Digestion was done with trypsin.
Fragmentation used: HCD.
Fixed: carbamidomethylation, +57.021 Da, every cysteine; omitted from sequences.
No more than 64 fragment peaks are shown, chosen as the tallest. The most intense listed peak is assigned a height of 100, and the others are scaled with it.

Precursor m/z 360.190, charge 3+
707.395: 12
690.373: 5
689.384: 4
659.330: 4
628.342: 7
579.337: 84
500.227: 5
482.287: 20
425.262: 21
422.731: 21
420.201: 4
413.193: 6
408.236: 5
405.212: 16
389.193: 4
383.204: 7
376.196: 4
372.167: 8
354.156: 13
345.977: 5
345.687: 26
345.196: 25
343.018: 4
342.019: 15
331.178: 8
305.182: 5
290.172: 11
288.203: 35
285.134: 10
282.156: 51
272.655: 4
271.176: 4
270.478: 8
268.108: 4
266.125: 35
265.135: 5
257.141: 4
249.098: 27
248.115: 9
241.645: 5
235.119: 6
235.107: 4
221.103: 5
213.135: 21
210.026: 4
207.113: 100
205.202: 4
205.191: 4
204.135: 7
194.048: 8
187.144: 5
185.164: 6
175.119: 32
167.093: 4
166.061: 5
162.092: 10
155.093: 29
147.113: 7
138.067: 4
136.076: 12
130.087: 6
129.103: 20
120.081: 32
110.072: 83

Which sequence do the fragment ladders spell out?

The precursor ion at m/z 360.190 carries charge 3+, so its neutral mass is 1077.548 Da.

y series | from C-terminus | start H2O + H+ (19.018):
y1 175.119: +156.101 = R
y2 288.203: +113.084 = L/I
y3 425.262: +137.059 = H
y4 482.287: +57.025 = G
y5 579.337: +97.050 = P
y6 707.395: +128.058 = Q
Interval from the last y ion to the full peptide (MH+): 371.16 = unidentified residues

Beginning at a proton (1.007), read the b ions from the N-terminus:
b2 235.107: +234.100 = perhaps A + Y, or F + S, or H + P (order unknown)
b3 372.167: +137.060 = H
b4 500.227: +128.060 = Q

These steps get as far as (234.100 Da)HQPGHLR, leaving the gaps open. L is written for L/I.

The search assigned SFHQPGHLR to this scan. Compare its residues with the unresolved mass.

Gap 234.100 -> SF (234.100)
The peptide's calculated mass is 1077.547 Da.

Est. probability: 0.99
Fragment ions: H immonium 110.072 | F immonium 120.081 | y1 175.119 | a2 207.113 | y3^2 213.135 | b2 235.107 | y4^2 241.645 | internal FH-CO 257.141 | internal HQ 266.125 | y2-NH3 271.176 | y7^3 282.156 | internal FH 285.134 | y2 288.203 | y5^2 290.172 | y8^3 331.178 | y6-NH3^2 345.687 | b3-H2O 354.156 | b3 372.167 | y3-NH3 408.236 | internal FHQ 413.193 | internal HQPG 420.201 | y7^2 422.731 | y3 425.262 | y4 482.287 | b4 500.227 | y5 579.337 | y6-NH3 690.373 | y6 707.395